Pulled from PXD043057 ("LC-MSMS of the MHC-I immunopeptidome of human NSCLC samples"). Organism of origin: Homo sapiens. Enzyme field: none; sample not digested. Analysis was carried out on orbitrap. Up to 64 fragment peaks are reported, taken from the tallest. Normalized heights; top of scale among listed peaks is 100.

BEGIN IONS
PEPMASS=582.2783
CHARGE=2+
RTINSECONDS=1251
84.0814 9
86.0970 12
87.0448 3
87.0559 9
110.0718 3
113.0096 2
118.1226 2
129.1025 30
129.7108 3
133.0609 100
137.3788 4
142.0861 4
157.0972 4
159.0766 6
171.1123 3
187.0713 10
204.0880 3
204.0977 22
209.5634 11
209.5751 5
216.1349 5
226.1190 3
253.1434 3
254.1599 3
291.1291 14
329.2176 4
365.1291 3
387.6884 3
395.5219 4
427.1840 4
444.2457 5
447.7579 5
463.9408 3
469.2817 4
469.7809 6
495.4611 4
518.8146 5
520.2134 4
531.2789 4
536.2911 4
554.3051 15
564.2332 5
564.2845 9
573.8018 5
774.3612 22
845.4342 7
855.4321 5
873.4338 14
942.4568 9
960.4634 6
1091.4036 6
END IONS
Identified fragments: 133.0609 y(1); 204.0977 y(2); 291.1291 y(3); 216.1349 b(2); 329.2176 b(3); 444.2457 b(4); 531.2789 b(5); 774.3612 b(8); 387.6884 b(8)++; 873.4338 b(9); 960.4634 b(10); 187.0713 y(2)-NH3; 855.4321 b(9)-H2O; 942.4568 b(10)-H2O; 845.4342 a(9); 129.1025 int. GV-CO; 157.0972 int. GV; 159.0766 int. SA; 84.0814 imm. K-NH3; 86.0970 imm. L/I; 87.0559 imm. N
Peptide candidates:
- SKIDSEGGVSAN: 0.99
Modifications: none
Calculated monoisotopic mass: 1162.5466 Da
Matched intensity: 69%
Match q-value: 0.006
Protein: Peroxisomal multifunctional enzyme type 2 (HSD17B4, P51659)
Order not shown by the fragments: S1-K2, E6-G8